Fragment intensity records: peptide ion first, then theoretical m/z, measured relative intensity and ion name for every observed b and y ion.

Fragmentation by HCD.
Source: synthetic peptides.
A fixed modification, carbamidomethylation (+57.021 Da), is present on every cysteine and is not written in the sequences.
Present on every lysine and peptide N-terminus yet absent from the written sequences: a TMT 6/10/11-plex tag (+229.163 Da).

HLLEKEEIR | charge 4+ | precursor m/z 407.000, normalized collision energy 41
mass_to_charge: 175.119 y: 300 ann: y1;
mass_to_charge: 184.118 y: 140 ann: b1²⁺;
mass_to_charge: 240.660 y: 20 ann: b2²⁺;
mass_to_charge: 288.203 y: 330 ann: y2;
mass_to_charge: 367.229 y: 1000 ann: b1;
mass_to_charge: 417.246 y: 60 ann: y3;
mass_to_charge: 452.277 y: 40 ann: y5²⁺;
mass_to_charge: 480.313 y: 240 ann: b2;
mass_to_charge: 516.798 y: 90 ann: y6²⁺;
mass_to_charge: 546.288 y: 50 ann: y4;
mass_to_charge: 573.340 y: 50 ann: y7²⁺;
mass_to_charge: 593.397 y: 20 ann: b3

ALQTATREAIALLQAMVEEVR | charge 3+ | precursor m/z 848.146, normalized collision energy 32
mass_to_charge: 175.119 y: 880 ann: y1;
mass_to_charge: 274.187 y: 950 ann: y2;
mass_to_charge: 301.207 y: 330 ann: b1;
mass_to_charge: 403.230 y: 390 ann: y3;
mass_to_charge: 414.291 y: 230 ann: b2;
mass_to_charge: 486.295 y: 240 ann: b7²⁺;
mass_to_charge: 550.817 y: 150 ann: b8²⁺;
mass_to_charge: 586.335 y: 120 ann: b9²⁺;
mass_to_charge: 642.877 y: 390 ann: b10²⁺;
mass_to_charge: 643.398 y: 230 ann: b4;
mass_to_charge: 678.396 y: 610 ann: b11²⁺;
mass_to_charge: 714.435 y: 240 ann: b5;
mass_to_charge: 734.938 y: 1000 ann: b12²⁺;
mass_to_charge: 762.381 y: 240 ann: y6;
mass_to_charge: 791.480 y: 610 ann: b13²⁺;
mass_to_charge: 815.482 y: 160 ann: b6;
mass_to_charge: 833.419 y: 520 ann: y7;
mass_to_charge: 855.509 y: 880 ann: b14²⁺;
mass_to_charge: 864.477 y: 270 ann: y15²⁺;
mass_to_charge: 891.028 y: 770 ann: b15²⁺;
mass_to_charge: 956.548 y: 500 ann: b16²⁺;
mass_to_charge: 961.477 y: 640 ann: y8;
mass_to_charge: 1001.044 y: 150 ann: y18²⁺;
mass_to_charge: 1006.082 y: 190 ann: b17²⁺;
mass_to_charge: 1065.073 y: 180 ann: y19²⁺;
mass_to_charge: 1070.604 y: 310 ann: b18²⁺;
mass_to_charge: 1074.561 y: 540 ann: y9;
mass_to_charge: 1121.615 y: 270 ann: y20²⁺;
mass_to_charge: 1135.125 y: 360 ann: b19²⁺;
mass_to_charge: 1184.659 y: 280 ann: b20²⁺;
mass_to_charge: 1187.645 y: 250 ann: y10;
mass_to_charge: 1258.682 y: 350 ann: y11;
mass_to_charge: 1371.766 y: 140 ann: y12;
mass_to_charge: 1442.804 y: 190 ann: y13;
mass_to_charge: 1468.869 y: 130 ann: b12;
mass_to_charge: 1571.846 y: 150 ann: y14

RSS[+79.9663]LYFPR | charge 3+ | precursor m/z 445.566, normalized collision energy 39
mass_to_charge: 136.589 y: 20 ann: y2²⁺;
mass_to_charge: 175.119 y: 410 ann: y1;
mass_to_charge: 193.639 y: 330 ann: b1²⁺;
mass_to_charge: 210.124 y: 20 ann: y3²⁺;
mass_to_charge: 237.155 y: 130 ann: b2²⁺;
mass_to_charge: 272.172 y: 670 ann: y2;
mass_to_charge: 291.655 y: 10 ann: y4²⁺;
mass_to_charge: 320.654 y: 50 ann: b3²⁺;
mass_to_charge: 386.271 y: 20 ann: b1;
mass_to_charge: 419.240 y: 1000 ann: y3;
mass_to_charge: 458.728 y: 30 ann: b5²⁺;
mass_to_charge: 473.303 y: 20 ann: b2;
mass_to_charge: 582.303 y: 470 ann: y4;
mass_to_charge: 695.388 y: 130 ann: y5

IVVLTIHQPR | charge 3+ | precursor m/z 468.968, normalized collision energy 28
mass_to_charge: 175.119 y: 40 ann: y1;
mass_to_charge: 269.148 y: 730 ann: y4²⁺;
mass_to_charge: 272.172 y: 260 ann: y2;
mass_to_charge: 325.690 y: 200 ann: y5²⁺;
mass_to_charge: 343.254 y: 70 ann: b1;
mass_to_charge: 376.214 y: 180 ann: y6²⁺;
mass_to_charge: 400.230 y: 420 ann: y3;
mass_to_charge: 432.756 y: 80 ann: y7²⁺;
mass_to_charge: 442.323 y: 310 ann: b2;
mass_to_charge: 503.337 y: 130 ann: b7²⁺;
mass_to_charge: 531.825 y: 20 ann: y9²⁺;
mass_to_charge: 537.289 y: 1000 ann: y4;
mass_to_charge: 541.391 y: 680 ann: b3;
mass_to_charge: 567.366 y: 90 ann: b8²⁺;
mass_to_charge: 650.373 y: 220 ann: y5;
mass_to_charge: 654.475 y: 330 ann: b4;
mass_to_charge: 751.421 y: 260 ann: y6;
mass_to_charge: 755.523 y: 330 ann: b5;
mass_to_charge: 864.505 y: 50 ann: y7;
mass_to_charge: 868.607 y: 60 ann: b6